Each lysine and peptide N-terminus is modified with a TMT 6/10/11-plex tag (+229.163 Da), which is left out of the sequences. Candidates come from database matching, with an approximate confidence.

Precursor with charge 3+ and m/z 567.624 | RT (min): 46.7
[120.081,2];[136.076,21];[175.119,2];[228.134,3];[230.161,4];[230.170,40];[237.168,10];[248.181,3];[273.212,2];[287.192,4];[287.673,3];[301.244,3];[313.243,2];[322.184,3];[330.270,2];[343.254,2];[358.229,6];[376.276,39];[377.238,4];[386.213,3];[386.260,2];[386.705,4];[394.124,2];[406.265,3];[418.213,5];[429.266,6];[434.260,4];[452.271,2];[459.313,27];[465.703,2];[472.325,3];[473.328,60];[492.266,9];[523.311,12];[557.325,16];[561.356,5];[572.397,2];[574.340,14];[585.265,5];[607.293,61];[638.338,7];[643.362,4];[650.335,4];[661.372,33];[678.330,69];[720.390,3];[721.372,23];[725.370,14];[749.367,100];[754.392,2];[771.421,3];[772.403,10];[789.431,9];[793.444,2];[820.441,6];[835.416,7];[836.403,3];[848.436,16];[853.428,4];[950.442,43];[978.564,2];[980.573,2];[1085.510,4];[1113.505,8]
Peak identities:
y(1) 376.276
y(2) 523.311
y(3) 638.338
y(4) 725.370
y(5) 853.428
b(1) 377.238
b(2) 492.266
b(3) 607.293
b(4) 678.330
b(5) 749.367
b(6) 848.436
y(2)-CH4SO 459.313
y(3)-CH4SO 574.340
y(4)-CH4SO 661.372
y(5)-CH4SO 789.431
y(5)-H2O 835.416
y(5)-NH3 836.403
y(5)-H2O++ 418.213
a(4) 650.335
a(5) 721.372
a(6) 820.441
internal-VQ 228.134
immonium F 120.081
whole tag 230.170
Top hit: FDDAAVQSDM(+15.99)K 0.99
Molecular formula: C67[13C]8H119N15[15N]2O25S | Theoretical neutral mass: 1699.8493 Da | Share of listed intensity explained: 65% | Cleavages seen: 10 of 10 | Protein: Heat shock 70 kDa protein cognate 4 (Hsc70-4, P11147) | Precursor neutral mass: 1699.850 Da

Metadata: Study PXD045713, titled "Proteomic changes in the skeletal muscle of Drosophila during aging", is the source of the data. The material is from Drosophila melanogaster. Experimental condition: run type: fraction series; strain: w1118; material: thorax (skeletal muscle), male; mixed conditions: age 1 week and 8 weeks; fraction: 8. The protease here was trypsin. Fragment spectra were generated by HCD and measured on Orbitrap Fusion.